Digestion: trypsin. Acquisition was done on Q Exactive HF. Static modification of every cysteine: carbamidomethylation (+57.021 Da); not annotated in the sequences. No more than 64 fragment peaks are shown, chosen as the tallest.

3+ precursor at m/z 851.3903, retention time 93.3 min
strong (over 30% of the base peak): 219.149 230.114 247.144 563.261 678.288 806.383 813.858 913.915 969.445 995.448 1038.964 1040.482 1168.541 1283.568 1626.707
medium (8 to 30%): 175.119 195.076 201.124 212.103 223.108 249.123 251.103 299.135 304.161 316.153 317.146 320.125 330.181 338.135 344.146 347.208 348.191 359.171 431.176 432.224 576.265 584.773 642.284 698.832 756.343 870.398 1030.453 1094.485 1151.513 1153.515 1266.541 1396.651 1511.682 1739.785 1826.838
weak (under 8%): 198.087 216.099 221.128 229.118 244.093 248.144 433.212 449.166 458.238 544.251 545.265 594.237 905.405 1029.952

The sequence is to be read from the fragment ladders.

With m/z 851.3903 and charge 3+, the precursor has a neutral mass of 2551.149 Da.

Starting from water plus a proton (19.018), the y series reads from the C-terminus:
y1 175.119: +156.101 = R
y2 304.161: +129.042 = E
y3 432.224: +128.063 = Q
y4 563.261: +131.037 = M
y5 678.288: +115.027 = D
y6 806.383: +128.095 = K
y7 969.445: +163.062 = Y
y8 1040.482: +71.037 = A
y9 1168.541: +128.059 = Q
y10 1283.568: +115.027 = D
y11 1396.651: +113.083 = L/I
y12 1511.682: +115.031 = D
y13 1626.707: +115.025 = D
y14 1739.785: +113.078 = L/I
Last y ion to MH+: 812.37 = residues left unassigned

b series (read from the N-terminus; start 1.007, a proton):
b2 247.144: +246.137 = a gap (could be F + V, in either order)
b3 348.191: +101.047 = T

Between the cleavages of b 348.191 and y 1739.785, by the precursor mass: 465.19 = residues left unassigned

These steps get as far as {246.137}T{465.19}LDDLDQAYKDMQER, leaving the gaps open. L = Leu or Ile.

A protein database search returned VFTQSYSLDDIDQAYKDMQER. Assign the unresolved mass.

246.137 Da is VF, whose residues add up to 246.137.
465.19 Da is QSYS, whose residues add up to 465.186.
Peptide mass: 2551.154 Da (calculated).

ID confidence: very high, 99%
Peaks accounted for:
175.119  y1
198.087  internal QS-H2O
201.124  internal SL
212.103  internal TQ-H2O
216.099  internal QS
219.149  a2
221.128  internal FT-CO
223.108  internal SY-CO
229.118  internal LD
230.114  internal TQ
244.093  internal DQ
247.144  b2
249.123  internal FT
251.103  internal SY
299.135  internal TQS-H2O
304.161  y2
316.153  internal SLD
317.146  internal TQS
320.125  internal SYS-H2O
330.181  b3-H2O
338.135  internal SYS
344.146  internal LDD
348.191  b3
431.176  internal SLDD
432.224  y3
458.238  b4-H2O
563.261  y4
576.265  y9-NH3 2+
584.773  y9 2+
642.284  y10 2+
678.288  y5
698.832  y11 2+
756.343  y12 2+
806.383  y6
813.858  y13 2+
870.398  y14 2+
905.405  y15-NH3 2+
913.915  y15 2+
969.445  y7
995.448  b17 2+
1029.952  y17-H2O 2+
1030.453  y17-NH3 2+
1038.964  y17 2+
1040.482  y8
1094.485  y18-NH3 2+
1151.513  y9-NH3
1153.515  y19 2+
1168.541  y9
1266.541  y10-NH3
1283.568  y10
1396.651  y11
1511.682  y12
1626.707  y13
1739.785  y14
1826.838  y15